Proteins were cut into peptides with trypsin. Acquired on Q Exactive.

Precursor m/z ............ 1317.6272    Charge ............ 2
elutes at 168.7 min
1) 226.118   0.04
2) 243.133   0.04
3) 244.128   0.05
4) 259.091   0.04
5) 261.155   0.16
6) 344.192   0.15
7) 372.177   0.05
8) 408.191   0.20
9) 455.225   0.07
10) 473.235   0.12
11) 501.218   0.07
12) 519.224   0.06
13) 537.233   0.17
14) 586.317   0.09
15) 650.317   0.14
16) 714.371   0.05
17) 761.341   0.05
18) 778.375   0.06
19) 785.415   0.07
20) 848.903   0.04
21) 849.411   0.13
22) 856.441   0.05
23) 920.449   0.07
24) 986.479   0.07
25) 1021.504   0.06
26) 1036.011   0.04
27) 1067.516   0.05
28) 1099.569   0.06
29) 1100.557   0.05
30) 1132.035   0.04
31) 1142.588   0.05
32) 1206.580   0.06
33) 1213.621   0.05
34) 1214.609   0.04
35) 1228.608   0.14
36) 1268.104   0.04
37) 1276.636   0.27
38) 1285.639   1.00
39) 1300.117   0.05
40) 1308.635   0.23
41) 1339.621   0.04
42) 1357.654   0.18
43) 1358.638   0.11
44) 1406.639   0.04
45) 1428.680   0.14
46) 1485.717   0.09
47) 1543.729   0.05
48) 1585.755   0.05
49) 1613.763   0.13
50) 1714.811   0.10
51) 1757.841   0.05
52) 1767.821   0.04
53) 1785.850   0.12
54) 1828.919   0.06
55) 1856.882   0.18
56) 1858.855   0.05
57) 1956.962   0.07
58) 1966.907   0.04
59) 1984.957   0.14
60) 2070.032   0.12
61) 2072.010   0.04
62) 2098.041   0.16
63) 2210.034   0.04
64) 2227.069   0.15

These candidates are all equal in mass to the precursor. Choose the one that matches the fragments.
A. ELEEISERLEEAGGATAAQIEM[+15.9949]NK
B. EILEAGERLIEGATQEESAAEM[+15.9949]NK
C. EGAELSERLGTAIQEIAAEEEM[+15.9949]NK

The answer is A.

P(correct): 99%
Identified fragments:
- b2, 243.133
- y2-NH3, 244.128
- int(EE), 259.091
- y2, 261.155
- y3-CH4SO, 344.192
- b3, 372.177
- y3, 408.191
- y4-CH4SO, 473.235
- b4, 501.218
- y4-H2O, 519.224
- y4, 537.233
- y5-CH4SO, 586.317
- y5, 650.317
- y6-NH3, 761.341
- y6, 778.375
- y7-CH4SO, 785.415
- b16-H2O(2+), 848.903
- y7, 849.411
- y8, 920.449
- b8, 986.479
- y9, 1021.504
- y20(2+), 1067.516
- b9, 1099.569
- y21(2+), 1132.035
- y12, 1206.580
- y13-CH4SO, 1213.621
- b10, 1228.608
- parent-CH4SO(2+), 1285.639
- parent-H2O(2+), 1308.635
- b11, 1357.654
- b12, 1428.680
- b13, 1485.717
- b15, 1613.763
- b16, 1714.811
- a17, 1757.841
- b17-H2O, 1767.821
- b17, 1785.850
- b18, 1856.882
- y19-CH4SO, 1956.962
- b19, 1984.957
- a20, 2070.032
- b20, 2098.041
- b21-NH3, 2210.034
- b21, 2227.069